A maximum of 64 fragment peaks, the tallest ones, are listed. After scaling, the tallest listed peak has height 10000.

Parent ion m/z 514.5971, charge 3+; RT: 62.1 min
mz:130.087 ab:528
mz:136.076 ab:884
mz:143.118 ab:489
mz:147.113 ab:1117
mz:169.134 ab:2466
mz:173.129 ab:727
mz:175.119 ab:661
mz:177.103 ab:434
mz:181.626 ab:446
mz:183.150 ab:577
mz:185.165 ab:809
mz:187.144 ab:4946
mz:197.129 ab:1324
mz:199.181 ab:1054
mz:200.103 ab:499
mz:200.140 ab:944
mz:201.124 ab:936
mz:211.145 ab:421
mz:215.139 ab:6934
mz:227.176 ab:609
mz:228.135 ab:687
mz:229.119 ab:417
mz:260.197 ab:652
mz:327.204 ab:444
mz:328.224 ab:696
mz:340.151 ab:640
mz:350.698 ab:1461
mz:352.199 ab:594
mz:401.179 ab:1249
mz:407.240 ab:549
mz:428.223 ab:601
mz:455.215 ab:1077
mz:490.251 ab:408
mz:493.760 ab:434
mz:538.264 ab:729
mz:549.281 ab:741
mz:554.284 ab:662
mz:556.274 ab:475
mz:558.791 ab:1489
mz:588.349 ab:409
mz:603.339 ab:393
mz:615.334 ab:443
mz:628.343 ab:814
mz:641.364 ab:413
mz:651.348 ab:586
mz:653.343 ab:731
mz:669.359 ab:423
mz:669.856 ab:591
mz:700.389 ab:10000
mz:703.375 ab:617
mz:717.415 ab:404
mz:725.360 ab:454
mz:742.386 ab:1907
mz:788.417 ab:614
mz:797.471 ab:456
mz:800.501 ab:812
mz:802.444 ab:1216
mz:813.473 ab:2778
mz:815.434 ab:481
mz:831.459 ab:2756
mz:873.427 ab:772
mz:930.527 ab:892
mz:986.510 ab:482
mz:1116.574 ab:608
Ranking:
1. QDLAQLMNLSGSHK - good
Elemental formula: C64H108N20O22S | Calculated mass: 1540.7668 Da | Explained intensity: 15% | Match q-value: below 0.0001 | Protein: COP9 signalosome complex subunit 4 (Cops4, G3IA32) | Position in protein: 7-20
Annotation:
ion	m/z
y1-NH3	130.087
y1	147.113
y3-H2O 2+	177.103
b3-NH3	340.151
y4	428.223
y9 2+	493.760
b5-H2O	538.264
b5	556.274
y6	628.343
a6	641.364
b6-H2O	651.348
b6	669.359
y7-NH3	725.360
y7	742.386
y8	873.427
y9	986.510
Probably co-isolated: TLIPIDEVK [z=2] - b2 215.139, b3 328.224, y4 490.251, y5 603.339, y6 700.389, y7 813.473

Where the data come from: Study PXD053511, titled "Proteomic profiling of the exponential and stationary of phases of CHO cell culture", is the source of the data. The biological material was derived from Cricetulus griseus. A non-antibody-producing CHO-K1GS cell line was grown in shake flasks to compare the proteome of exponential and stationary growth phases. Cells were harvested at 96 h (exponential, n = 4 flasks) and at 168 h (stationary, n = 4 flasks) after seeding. Cells treated briefly with cycloheximide, pelleted, RIPA lysis with sonication, semi-automated SP3 tryptic digestion; nano-LC C18 (50 cm PepMap) 140 min gradient, Orbitrap Eclipse positive-mode DDA with HCD, Orbitrap MS2. Sample details: strain: CHO-K1GS (non-antibody producing); material: cell pellet; medium: CD FortiCHO with 4 mM L-glutamine; treatment: cycloheximide before harvest; dose: 100 µg/ml for 5 min; time: 96 h (exponential phase). Cleavage enzyme: trypsin. Mass spectrometer Orbitrap Eclipse, fragmentation HCD.